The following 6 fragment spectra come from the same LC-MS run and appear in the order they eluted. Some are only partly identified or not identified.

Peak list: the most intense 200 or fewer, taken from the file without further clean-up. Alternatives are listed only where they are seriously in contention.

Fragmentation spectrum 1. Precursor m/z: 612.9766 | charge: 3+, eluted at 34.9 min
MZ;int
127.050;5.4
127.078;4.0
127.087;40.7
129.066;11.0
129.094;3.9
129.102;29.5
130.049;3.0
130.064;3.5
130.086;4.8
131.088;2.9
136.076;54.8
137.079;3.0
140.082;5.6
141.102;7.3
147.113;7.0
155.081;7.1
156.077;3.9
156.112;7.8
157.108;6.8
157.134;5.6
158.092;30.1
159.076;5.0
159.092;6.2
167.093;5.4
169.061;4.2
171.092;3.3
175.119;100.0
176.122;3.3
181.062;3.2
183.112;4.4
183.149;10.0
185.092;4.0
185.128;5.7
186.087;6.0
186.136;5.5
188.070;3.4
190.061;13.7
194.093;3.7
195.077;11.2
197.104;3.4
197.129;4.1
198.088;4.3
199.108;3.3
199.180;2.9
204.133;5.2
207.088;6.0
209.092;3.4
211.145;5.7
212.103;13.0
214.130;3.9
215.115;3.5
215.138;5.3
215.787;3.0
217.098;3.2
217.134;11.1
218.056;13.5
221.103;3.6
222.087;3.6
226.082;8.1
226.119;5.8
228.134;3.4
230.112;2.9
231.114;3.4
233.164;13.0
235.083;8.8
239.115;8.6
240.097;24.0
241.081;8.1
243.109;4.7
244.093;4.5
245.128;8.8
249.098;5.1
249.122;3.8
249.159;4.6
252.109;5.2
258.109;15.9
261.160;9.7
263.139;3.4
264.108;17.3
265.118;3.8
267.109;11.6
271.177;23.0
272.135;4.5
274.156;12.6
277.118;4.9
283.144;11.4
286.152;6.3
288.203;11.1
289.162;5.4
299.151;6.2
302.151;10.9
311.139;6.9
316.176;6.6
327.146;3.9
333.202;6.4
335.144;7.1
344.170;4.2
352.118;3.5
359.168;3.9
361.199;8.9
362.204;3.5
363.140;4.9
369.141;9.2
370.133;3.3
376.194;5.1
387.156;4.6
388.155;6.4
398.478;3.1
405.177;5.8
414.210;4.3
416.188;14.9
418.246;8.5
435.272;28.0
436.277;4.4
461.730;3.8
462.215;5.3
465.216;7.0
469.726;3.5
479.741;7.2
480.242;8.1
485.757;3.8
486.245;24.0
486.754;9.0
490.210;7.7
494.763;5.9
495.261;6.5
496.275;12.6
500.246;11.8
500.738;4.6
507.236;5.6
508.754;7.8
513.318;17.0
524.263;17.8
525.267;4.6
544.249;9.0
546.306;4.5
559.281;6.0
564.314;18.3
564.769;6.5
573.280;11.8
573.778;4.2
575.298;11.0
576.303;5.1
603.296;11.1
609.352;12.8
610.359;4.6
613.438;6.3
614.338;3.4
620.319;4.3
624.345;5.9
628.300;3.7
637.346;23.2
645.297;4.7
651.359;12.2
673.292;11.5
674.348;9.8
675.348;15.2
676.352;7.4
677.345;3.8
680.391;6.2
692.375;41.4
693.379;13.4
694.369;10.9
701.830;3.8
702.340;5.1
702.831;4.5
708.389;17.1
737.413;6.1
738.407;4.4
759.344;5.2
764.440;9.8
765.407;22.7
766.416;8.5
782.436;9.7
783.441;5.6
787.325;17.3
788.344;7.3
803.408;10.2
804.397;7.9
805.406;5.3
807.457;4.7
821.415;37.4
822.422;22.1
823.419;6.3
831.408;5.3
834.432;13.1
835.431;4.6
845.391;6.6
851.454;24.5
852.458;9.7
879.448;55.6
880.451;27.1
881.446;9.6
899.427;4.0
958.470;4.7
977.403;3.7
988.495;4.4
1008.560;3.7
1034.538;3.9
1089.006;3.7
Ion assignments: 175.119 y1 +R | 288.203 y2 +L | 435.272 y3 +F | 564.314 y4 +E | 692.375 y5 +Q | 821.415 y6 +E | 958.470 y7 +H | 479.741 y7++ | 214.130 b1 +[+57.0215]-R | 361.199 b2 +F | 524.263 b3 +Y | 637.346 b4 +L | 708.389 b5 +A | 765.407 b6 +G | 879.448 b7 +N | 508.754 b8++ +H | 573.280 b9++ +E | 701.830 b11++ +QE | 157.108 y1-H2O | 158.092 y1-NH3 | 271.177 y2-NH3 | 418.246 y3-NH3 | 546.306 y4-H2O | 675.348 y5-NH3 | 803.408 y6-H2O | 804.397 y6-NH3 | 344.170 b2-NH3 | 507.236 b3-NH3 | 620.319 b4-NH3 | 500.246 b8-NH3++ | 564.769 b9-NH3++ | 628.300 b10-H2O++ | 186.136 a1 | 333.202 a2 | 609.352 a4 | 680.391 a5 | 737.413 a6 | 851.454 a7 | 129.066 int(AG) | 157.134 int(LA-CO) | 185.128 int(LA) | 230.112 int(EQ-CO) | 233.164 int(FL-CO) | 239.115 int(HE-CO) | 240.097 int(EQ-H2O) | 243.109 int(AGN) | 249.098 int(HE-H2O) | 249.122 int(EF-CO) | 252.109 int(NH) | 258.109 int(EQ) | 261.160 int(FL) | 267.109 int(HE) | 277.118 int(EF) | 283.144 int(FY-CO) | 311.139 int(FY) | 405.177 int(QEF) | 495.261 int(FYLA) | 136.076 immonium Y | 137.079 immonium Y 13C | 176.122 y1 13C | 362.204 b2 13C | 436.277 y3 13C | 480.242 y7++ 13C | 525.267 b3 13C | 573.778 b9++ 13C | 610.359 a4 13C | 676.352 y5-NH3 13C | 693.379 y5 13C | 766.416 b6 13C | 805.406 y6-NH3 13C | 822.422 y6 13C | 823.419 y6 13C2 | 852.458 a7 13C | 880.451 b7 13C
Sequence: [+57.0215]-RFYLAGNHEQEFLR - 0.70

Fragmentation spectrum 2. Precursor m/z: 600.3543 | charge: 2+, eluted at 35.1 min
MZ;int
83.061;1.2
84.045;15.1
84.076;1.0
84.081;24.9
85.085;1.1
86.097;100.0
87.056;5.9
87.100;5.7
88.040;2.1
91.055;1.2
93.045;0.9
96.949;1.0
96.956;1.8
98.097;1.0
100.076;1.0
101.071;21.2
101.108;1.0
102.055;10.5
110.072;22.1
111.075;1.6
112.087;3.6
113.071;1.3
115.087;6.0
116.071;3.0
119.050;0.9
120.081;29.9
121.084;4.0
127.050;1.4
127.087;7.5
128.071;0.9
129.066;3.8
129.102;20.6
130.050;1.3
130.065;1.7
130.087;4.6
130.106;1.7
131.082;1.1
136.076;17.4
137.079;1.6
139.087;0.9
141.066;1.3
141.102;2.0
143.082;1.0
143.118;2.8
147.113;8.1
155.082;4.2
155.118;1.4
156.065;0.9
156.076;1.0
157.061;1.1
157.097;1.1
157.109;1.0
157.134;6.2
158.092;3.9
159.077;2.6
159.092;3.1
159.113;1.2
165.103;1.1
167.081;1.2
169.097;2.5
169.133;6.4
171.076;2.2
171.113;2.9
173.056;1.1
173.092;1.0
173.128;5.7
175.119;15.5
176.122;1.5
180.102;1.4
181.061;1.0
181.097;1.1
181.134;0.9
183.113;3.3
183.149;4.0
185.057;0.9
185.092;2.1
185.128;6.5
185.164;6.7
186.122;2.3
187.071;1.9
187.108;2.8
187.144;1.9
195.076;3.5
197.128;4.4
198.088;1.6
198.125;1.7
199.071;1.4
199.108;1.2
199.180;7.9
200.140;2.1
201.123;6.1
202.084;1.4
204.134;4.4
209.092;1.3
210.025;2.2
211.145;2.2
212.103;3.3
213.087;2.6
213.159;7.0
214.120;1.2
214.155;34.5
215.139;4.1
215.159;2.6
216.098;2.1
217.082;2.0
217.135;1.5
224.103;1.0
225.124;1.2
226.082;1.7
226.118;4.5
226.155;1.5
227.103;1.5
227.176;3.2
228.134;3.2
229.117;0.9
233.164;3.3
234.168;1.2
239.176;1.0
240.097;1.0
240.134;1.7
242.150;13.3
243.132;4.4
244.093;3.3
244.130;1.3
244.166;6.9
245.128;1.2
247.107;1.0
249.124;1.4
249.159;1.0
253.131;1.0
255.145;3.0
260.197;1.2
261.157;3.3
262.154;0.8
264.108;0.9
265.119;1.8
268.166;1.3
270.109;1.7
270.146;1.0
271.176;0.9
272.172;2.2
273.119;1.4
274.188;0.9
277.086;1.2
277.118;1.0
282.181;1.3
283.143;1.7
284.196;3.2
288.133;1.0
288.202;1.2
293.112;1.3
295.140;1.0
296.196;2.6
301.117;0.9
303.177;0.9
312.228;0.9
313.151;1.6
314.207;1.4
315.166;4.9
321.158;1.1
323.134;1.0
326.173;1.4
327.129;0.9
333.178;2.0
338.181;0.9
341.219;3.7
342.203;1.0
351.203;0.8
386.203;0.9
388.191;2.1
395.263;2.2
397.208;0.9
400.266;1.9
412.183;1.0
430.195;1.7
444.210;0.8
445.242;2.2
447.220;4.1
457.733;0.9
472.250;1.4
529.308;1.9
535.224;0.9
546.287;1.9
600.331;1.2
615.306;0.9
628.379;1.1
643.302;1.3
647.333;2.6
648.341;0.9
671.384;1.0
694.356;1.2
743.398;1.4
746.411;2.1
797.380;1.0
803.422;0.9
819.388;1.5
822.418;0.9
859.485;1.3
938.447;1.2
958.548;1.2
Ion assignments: 147.113 y1 +K | 204.134 y2 +G | 333.178 y3 +E | 447.220 y4 +N | 546.287 y5 +V | 647.333 y6 +T | 746.411 y7 +V | 859.485 y8 +I | 958.548 y9 +V | 129.066 b1 +[+57.0215]-A | 242.150 b2 +I | 341.219 b3 +V | 129.102 y1-H2O | 130.087 y1-NH3 | 186.122 y2-H2O | 187.108 y2-NH3 | 315.166 y3-H2O | 430.195 y4-NH3 | 101.071 a1 | 214.155 a2 | 296.196 int(IVT-H2O) | 312.228 int(VIV) | 314.207 int(IVT) | 444.210 int(TVNE) | 84.045 immonium E-H2O | 84.081 immonium K-NH3 | 86.097 immonium L/I | 87.056 immonium N | 101.108 immonium K | 102.055 immonium E | 85.085 immonium K-NH3 13C | 87.100 immonium L/I 13C | 215.159 a2 13C | 648.341 y6 13C
Sequence: [+57.0215]-AIVIVTVNEGK - 0.70

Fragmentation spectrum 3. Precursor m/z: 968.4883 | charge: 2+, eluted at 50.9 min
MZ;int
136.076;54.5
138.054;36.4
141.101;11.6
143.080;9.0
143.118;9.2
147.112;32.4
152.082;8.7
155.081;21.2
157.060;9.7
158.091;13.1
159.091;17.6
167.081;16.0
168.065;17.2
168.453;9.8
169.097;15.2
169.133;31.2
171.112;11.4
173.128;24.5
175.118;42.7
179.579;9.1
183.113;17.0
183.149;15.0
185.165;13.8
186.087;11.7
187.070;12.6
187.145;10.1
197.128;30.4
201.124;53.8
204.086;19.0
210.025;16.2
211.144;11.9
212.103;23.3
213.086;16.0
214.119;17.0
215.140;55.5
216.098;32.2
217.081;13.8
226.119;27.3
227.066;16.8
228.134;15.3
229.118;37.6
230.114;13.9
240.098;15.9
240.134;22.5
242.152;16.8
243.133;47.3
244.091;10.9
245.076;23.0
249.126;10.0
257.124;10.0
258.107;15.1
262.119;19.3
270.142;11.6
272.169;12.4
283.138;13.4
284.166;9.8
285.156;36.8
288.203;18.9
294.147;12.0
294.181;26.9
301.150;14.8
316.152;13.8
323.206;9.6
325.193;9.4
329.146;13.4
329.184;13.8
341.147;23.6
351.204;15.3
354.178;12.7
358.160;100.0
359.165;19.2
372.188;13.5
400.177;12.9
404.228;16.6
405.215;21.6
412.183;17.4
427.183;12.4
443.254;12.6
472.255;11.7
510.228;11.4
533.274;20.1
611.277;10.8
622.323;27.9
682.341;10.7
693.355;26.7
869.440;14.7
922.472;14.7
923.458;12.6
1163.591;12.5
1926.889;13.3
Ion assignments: 147.112 y1 +K | 294.181 y2 +F | 622.323 y5 +AEQ | 693.355 y6 +A | 922.472 y8 +TQ | 1163.591 y10 +LQ | 243.133 b2 +IE | 358.160 b3 +D | 404.228 y3-H2O | 405.215 y3-NH3 | 533.274 y4-H2O | 215.140 a2 | 283.138 int(TQA-H2O) | 301.150 int(TQA) | 316.152 int(DLS) | 329.146 int(AEQ) | 372.188 int(TQAA) | 359.165 b3 13C
Sequence: IEDLSSQLQTQAAEQFK - 0.85
Error: +1.8 ppm
Residues the ladder does not order: I1-E2, L4-Q7, L8-Q9, T10-Q11, A13-Q15

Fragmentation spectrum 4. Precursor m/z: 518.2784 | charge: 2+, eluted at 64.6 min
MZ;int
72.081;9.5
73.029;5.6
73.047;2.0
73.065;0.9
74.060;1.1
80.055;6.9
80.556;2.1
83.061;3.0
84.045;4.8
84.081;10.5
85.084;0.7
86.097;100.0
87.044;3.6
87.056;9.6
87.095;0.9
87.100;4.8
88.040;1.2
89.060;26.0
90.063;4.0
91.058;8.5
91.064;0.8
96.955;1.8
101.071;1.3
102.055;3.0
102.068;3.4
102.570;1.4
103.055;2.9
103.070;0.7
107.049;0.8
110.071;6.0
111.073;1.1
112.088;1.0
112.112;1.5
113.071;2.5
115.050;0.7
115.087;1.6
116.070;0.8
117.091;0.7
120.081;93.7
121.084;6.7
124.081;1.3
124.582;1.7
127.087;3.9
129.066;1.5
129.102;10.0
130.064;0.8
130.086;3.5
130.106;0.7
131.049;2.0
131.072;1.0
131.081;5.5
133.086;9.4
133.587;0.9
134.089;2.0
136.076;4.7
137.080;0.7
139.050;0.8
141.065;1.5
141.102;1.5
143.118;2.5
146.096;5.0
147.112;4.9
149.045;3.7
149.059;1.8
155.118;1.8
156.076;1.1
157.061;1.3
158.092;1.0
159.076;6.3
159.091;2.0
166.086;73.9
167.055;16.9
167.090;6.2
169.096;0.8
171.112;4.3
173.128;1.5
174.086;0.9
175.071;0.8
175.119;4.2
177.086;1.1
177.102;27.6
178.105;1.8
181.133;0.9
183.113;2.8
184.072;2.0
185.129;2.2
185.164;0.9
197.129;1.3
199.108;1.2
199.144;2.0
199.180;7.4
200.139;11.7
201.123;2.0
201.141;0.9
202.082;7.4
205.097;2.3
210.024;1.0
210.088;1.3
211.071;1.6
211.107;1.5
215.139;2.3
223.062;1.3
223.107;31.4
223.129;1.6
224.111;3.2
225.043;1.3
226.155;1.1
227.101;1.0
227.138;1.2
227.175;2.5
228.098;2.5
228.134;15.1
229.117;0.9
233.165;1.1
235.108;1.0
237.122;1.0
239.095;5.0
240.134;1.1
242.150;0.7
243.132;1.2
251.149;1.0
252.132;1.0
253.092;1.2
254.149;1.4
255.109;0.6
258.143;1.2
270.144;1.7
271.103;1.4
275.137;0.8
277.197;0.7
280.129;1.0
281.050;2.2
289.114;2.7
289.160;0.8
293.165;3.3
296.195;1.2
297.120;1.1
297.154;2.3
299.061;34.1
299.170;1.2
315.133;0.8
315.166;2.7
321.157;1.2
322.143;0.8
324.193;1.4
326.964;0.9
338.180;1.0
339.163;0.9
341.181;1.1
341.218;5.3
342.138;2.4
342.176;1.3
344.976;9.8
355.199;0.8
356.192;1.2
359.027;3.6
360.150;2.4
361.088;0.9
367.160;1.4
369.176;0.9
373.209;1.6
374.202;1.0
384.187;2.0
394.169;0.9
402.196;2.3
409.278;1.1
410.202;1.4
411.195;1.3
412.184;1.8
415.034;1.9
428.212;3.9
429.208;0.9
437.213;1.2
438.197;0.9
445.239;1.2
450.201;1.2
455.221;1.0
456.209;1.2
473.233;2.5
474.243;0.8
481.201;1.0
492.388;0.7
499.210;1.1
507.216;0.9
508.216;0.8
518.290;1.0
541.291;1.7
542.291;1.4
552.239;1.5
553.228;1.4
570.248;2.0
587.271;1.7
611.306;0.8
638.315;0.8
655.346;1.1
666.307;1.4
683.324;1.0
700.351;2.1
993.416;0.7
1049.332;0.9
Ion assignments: 166.086 y1 +F | 223.107 y2 +G | 159.076 b2 +AS | 360.150 b4 +SN | 473.233 b5 +L | 587.271 b6 +N | 700.351 b7 +L | 205.097 y2-H2O | 141.065 b2-H2O | 228.098 b3-H2O | 342.138 b4-H2O | 455.221 b5-H2O | 456.209 b5-NH3 | 570.248 b6-NH3 | 131.081 a2 | 445.239 a5 | 143.118 int(LG-CO) | 157.061 int(SS-H2O) | 171.112 int(LG) | 174.086 int(SN-CO) | 175.071 int(SS) | 184.072 int(SN-H2O) | 199.180 int(LL-CO) | 200.139 int(NL-CO) | 202.082 int(SN) | 227.175 int(LL) | 228.134 int(NL) | 271.103 int(SSN-H2O) | 289.114 int(SSN) | 297.154 int(SNL-H2O) | 315.166 int(SNL) | 341.218 int(LNL) | 342.176 int(NLN) | 402.196 int(SSNL) | 429.208 int(SNLN) | 86.097 immonium L/I | 87.056 immonium N | 120.081 immonium F | 121.084 immonium F 13C | 167.090 y1 13C | 201.141 int(NL-CO) 13C | 224.111 y2 13C
Sequence: ASSNLNLLGF - 0.99
Error: +2.5 ppm
Residues the ladder does not order: A1-S2, S3-N4

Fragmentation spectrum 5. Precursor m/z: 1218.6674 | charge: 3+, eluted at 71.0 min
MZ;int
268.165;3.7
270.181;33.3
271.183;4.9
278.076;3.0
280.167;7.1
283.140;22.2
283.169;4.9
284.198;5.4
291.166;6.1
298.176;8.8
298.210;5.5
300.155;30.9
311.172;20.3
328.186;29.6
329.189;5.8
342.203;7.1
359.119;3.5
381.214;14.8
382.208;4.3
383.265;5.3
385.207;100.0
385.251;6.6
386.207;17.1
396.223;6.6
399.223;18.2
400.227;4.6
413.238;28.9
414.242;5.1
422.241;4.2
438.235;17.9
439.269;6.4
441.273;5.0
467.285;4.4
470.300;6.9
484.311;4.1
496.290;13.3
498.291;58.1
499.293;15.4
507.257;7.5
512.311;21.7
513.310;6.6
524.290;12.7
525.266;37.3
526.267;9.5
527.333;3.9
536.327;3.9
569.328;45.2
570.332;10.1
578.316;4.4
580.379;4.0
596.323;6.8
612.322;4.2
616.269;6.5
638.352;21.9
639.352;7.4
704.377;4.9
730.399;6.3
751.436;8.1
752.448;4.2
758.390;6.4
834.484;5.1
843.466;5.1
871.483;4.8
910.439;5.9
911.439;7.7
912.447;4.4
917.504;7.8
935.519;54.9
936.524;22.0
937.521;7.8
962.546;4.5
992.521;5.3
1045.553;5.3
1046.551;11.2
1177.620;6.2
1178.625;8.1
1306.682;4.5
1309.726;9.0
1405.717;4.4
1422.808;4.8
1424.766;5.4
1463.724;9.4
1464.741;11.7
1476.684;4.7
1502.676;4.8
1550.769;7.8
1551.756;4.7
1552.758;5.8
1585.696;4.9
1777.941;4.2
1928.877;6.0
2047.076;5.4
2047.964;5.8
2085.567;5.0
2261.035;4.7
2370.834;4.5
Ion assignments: 381.214 y3 +FSK | 438.235 y4 +G | 525.266 y5 +S | 638.352 y6 +L | 751.436 y7 +L | 935.519 y9 +PS | 1177.620 y11 +NQ | 1550.769 y15 | 270.181 b2 +[+57.0215]-VL | 385.207 b3 +D | 498.291 b4 +L | 569.328 b5 +A | 507.257 y5-H2O | 917.504 y9-H2O | 1046.551 y10-NH3 | 470.300 a4 | 280.167 int(PSL-H2O) | 283.140 int(PGQ) | 298.176 int(PSL) | 298.210 int(LAI) | 300.155 int(DLA) | 311.172 int(PVN) | 342.203 int(LDL) | 396.223 int(PGQL) | 413.238 int(LDLA) | 271.183 b2 13C | 386.207 b3 13C | 414.242 int(LDLA) 13C | 499.293 b4 13C | 526.267 y5 13C | 570.332 b5 13C | 639.352 y6 13C | 936.524 y9 13C | 937.521 y9 13C2 | 1178.625 y11 13C
Sequence: [+57.0215]-VLDLAIPVNKPGQLQSFLLSGTQNQPSLLSGFSK - 0.40

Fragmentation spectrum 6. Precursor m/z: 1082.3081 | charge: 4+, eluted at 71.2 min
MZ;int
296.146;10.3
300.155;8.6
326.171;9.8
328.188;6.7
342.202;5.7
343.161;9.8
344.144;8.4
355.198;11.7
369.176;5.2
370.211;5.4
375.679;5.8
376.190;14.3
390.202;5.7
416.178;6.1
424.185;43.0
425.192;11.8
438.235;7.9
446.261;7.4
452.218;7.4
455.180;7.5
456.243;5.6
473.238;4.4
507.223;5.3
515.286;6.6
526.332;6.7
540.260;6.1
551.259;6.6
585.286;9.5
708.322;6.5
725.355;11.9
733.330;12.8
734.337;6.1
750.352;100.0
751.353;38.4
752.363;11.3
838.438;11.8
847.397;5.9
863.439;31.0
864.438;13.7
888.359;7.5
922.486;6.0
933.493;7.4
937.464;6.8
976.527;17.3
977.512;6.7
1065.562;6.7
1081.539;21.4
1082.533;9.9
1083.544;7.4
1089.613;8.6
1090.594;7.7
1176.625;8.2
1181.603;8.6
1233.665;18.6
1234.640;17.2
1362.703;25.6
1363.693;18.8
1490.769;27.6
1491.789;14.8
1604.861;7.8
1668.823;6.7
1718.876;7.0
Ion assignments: 376.190 y3 +NSR | 750.352 y6 +PNY | 375.679 y6++ | 863.439 y7 +L | 976.527 y8 +L | 1089.613 y9 +L | 1176.625 y10 +S | 1233.665 y11 +G | 1362.703 y12 +E | 1490.769 y13 +K | 1718.876 y15 +DL | 424.185 b3 +FFE | 733.330 y6-NH3 | 328.188 int(VDL) | 342.202 int(LDL) | 344.144 int(DLD) | 355.198 int(PEK) | 390.202 int(FEL) | 416.178 int(NSVD) | 456.243 int(TPEK) | 725.355 int(PEKNQQ) | 425.192 b3 13C | 734.337 y6-NH3 13C | 751.353 y6 13C | 864.438 y7 13C
Sequence: FFELTPEKNQQLQDLDLFVNSVDLKEGSLLLPNYNSR at M+2 - 0.25; or FFEITPEKNQQLQDLDIFVNSVDIKEGSLLLPNYNSR at M+2 - 0.25; or FFELTPEKN[+0.9840]QQLQDLDLFVNSVDLKEGSLLLPNYNSR at M+1 - 0.15; or FFELTPEKNQQLQDLDLFVN[+0.9840]SVDLKEGSLLLPNYNSR at M+1 - 0.15

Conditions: The enzyme used for digestion was trypsin. Fragmentation by HCD.